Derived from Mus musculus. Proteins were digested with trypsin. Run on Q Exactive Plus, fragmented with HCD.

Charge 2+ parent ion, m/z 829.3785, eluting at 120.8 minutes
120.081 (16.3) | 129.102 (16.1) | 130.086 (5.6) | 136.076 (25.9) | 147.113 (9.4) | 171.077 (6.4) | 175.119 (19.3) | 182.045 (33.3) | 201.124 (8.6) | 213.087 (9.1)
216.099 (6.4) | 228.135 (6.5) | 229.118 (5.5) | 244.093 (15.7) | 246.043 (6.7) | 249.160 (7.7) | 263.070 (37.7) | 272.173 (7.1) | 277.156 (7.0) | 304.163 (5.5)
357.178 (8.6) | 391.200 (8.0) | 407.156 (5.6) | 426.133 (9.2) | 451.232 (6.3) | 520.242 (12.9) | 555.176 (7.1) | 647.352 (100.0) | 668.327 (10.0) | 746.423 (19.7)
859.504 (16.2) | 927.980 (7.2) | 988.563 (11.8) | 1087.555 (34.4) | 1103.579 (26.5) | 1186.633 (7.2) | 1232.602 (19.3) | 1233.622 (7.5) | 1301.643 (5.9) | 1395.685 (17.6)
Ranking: {"DM[Oxidation]YEDELVPVFER": "confident, 99%"}
Modifications: oxidation on M2 | Molecular formula: C73H108N16O26S | Theoretical neutral mass: 1656.7341 Da | Precursor error: +5.0 ppm | Intensity explained: 51% | Bond coverage: 9 of 12 | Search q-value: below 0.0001 | Protein match: Probable RNA-binding protein 46 (Rbm46, P86049) | Protein's organism: Mus musculus | Measured neutral mass: 1656.742 Da | Residues whose order the peaks leave open: D1-M2, D5-E6, P9-V10
Matched peaks:
y(5)+ 647.35
b(2)+ 263.07
y(9)+ 1103.58
Imm-Y 136.08
y(6)+ 746.42
y(1)+ 175.12
y(11)+ 1395.69
Imm-F 120.08
y(7)+ 859.50
b(3)+ 426.13
b(4)+ 555.18
y(3)+ 451.23
y(2)+ 304.16
Probable second peptide in the scan: IYNEIPDINLDVPHSYSVLER, 3+, precursor 829.43. Ions: b(2)+ 277.16, b(3)+ 391.20, b(4)+ 520.24, y(9)+ 1087.56, y(11)+ 1301.64